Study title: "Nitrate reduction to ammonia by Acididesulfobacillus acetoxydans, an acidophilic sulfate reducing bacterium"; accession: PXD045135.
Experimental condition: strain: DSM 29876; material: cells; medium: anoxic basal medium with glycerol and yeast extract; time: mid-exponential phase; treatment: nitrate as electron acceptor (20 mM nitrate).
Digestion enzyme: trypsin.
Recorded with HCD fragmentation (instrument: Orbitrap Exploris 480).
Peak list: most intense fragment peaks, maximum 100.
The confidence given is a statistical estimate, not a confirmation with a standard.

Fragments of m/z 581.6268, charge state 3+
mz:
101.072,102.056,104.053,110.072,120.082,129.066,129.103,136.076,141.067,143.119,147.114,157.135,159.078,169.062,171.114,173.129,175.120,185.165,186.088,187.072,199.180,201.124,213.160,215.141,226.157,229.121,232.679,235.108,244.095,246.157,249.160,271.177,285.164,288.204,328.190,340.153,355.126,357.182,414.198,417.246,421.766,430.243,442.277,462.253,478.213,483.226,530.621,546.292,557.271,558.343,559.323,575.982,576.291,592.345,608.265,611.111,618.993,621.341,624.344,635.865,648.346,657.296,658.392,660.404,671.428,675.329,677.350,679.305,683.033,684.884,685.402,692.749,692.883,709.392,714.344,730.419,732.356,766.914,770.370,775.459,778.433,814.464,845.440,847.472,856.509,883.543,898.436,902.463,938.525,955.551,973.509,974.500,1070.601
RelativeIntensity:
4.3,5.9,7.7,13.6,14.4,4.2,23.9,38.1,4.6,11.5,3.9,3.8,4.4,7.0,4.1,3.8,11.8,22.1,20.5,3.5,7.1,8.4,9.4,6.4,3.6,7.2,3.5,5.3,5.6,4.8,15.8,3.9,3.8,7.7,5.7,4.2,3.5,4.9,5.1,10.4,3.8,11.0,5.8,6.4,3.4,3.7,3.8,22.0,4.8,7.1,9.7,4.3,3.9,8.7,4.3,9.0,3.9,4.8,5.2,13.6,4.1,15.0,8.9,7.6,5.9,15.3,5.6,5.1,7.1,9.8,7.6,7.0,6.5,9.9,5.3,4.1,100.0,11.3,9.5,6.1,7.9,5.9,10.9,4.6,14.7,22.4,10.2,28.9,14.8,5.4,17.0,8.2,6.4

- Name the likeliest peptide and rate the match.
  {"GQVEQDLAGLGEEELR": "firm"}

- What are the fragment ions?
  101.072	Imm-Q
102.056	Imm-E
169.062	b2-17
175.120	y1
186.088	b2
271.177	y2-17
288.204	y2
414.198	b4
417.246	y3
546.292	y4
657.296	b6
675.329	y5
714.344	y6-18
732.356	y6
770.370	b7
845.440	y7
898.436	b9
902.463	y8
973.509	y9
Probable second peptide in the scan: VLDFSLDVGQIKPSAR/3 at m/z 582.33, with b2 213.160, y2 246.157, b3 328.190, y4 430.243, y6 671.428, y8 856.509, y10 1070.601